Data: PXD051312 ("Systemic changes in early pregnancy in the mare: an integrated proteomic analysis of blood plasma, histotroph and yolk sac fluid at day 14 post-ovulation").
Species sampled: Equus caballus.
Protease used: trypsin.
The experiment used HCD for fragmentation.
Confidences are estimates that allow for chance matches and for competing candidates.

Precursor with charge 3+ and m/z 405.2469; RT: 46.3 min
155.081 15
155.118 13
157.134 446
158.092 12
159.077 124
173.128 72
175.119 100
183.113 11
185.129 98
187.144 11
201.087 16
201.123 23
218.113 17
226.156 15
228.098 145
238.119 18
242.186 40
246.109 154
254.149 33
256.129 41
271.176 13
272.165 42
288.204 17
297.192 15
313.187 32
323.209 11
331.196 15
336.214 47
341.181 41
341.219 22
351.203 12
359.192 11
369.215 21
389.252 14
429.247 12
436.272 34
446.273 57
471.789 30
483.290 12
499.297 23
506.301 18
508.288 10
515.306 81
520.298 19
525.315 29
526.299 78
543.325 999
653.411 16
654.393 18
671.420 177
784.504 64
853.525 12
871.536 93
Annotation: 175.12 [y(1) +R], 288.20 [y(2) +I], 389.25 [y(3) +T], 446.27 [y(4) +G], 543.33 [y(5) +P], 784.50 [y(7) +LK], 871.54 [y(8) +S], 436.27 [y(8)++], 471.79 [y(9)++ +A], 515.31 [y(10)++ +S], 185.13 [b(2) +AL], 158.09 [y(1)-NH3], 271.18 [y(2)-NH3], 429.25 [y(4)-NH3], 525.32 [y(5)-H2O], 526.30 [y(5)-NH3], 653.41 [y(6)-H2O], 853.53 [y(8)-H2O], 506.30 [y(10)-H2O++], 254.15 [b(3)-H2O], 157.13 [a(2)], 155.08 [int. PG], 159.08 [int. SA], 173.13 [int. LS-CO], 183.11 [int. LS-H2O], 201.12 [int. LS], 226.16 [int. KP], 228.10 [int. SAS-H2O], 238.12 [int. PGT-H2O], 242.19 [int. LK], 246.11 [int. SAS], 256.13 [int. PGT], 359.19 [int. LSAS], 369.22 [int. PGTI]
Peptide: ALSASLKPGTIR
Chance of being right: 99%
Formula: C53H96N16O16 | Intensity explained: 84% | Backbone bonds with an ion: 9 of 11 | Protein match: Amine oxidase (LOC100147151, F7CWC8) | Location: 270-281 | Species: Equus caballus